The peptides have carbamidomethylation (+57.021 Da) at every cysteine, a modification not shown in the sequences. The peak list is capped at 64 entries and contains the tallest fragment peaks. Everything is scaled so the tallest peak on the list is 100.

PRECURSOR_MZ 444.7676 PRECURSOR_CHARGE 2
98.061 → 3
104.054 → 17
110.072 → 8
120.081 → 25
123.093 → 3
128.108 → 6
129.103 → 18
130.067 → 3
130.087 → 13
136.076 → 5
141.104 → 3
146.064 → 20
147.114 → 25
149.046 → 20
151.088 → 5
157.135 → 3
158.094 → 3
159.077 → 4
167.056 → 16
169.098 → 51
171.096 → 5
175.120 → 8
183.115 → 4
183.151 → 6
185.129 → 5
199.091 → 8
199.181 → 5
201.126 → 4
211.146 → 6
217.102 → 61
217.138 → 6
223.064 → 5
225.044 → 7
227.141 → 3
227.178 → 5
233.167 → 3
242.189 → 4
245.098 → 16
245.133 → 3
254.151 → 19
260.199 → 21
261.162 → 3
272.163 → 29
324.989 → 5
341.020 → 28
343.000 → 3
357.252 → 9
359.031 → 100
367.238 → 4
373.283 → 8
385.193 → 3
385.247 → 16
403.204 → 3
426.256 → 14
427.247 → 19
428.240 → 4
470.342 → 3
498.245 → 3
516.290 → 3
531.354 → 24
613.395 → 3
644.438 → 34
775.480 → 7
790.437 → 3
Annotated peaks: 147.114 y1, 260.199 y2, 373.283 y3, 531.354 y5, 644.438 y6, 98.061 b1, 245.098 b2, 129.103 y1-H2O, 130.087 y1-NH3, 242.189 y2-H2O, 498.245 b5-H2O, 217.102 a2, 254.151 LSA-H2O internal, 272.163 LSA internal, 385.247 LSAL internal, 104.054 immonium M
Best hit: (+26.02)-AM(+15.99)LSALLK
Reliability: good, 90%
Share of listed intensity explained: 40%; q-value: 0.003; Taxon: Bombyx mori; Neutral mass: 887.521 Da; Stretches of unproven order: S4-A5

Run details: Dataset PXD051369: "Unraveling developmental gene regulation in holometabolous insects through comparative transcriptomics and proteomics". The specimen is from Bombyx mori. The sample was digested using trypsin. Precursors were fragmented using HCD; instrument: Orbitrap Exploris 480.